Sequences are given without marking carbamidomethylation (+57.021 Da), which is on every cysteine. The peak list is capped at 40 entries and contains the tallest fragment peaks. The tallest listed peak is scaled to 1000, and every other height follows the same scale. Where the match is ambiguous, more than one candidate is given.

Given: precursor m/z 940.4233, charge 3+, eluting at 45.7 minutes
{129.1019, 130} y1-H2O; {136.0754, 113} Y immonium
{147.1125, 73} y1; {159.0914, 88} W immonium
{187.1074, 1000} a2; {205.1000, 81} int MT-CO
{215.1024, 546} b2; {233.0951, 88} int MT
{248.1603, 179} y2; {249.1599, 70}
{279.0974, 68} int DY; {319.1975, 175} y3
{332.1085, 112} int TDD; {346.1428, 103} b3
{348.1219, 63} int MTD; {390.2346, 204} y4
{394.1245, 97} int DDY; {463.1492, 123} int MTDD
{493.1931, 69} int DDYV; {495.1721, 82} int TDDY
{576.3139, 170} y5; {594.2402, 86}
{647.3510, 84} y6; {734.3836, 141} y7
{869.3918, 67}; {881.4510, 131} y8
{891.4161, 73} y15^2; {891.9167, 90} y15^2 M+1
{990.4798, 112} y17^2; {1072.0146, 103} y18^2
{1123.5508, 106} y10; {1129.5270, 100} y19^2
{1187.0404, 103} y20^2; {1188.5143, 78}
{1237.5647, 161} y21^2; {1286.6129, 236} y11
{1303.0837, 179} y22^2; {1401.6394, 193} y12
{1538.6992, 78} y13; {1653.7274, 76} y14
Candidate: DVMTDDYVVKDHDYNQFSAWAATK (confident)
Modified residues: none; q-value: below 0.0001; Taxon: Prevotella intermedia; Observed mass: 2818.248 Da; Stretches of unproven order: D1-V2, N15-Q16

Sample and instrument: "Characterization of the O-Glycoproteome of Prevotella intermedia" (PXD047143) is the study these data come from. The sample was obtained from Prevotella intermedia ATCC 25611 = DSM 20706. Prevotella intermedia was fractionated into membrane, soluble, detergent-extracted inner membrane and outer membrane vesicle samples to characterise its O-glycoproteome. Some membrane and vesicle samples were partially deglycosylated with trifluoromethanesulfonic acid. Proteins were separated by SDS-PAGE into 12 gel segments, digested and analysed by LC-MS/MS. Digestion protease: trypsin. Analysis was carried out on Orbitrap Fusion Lumos.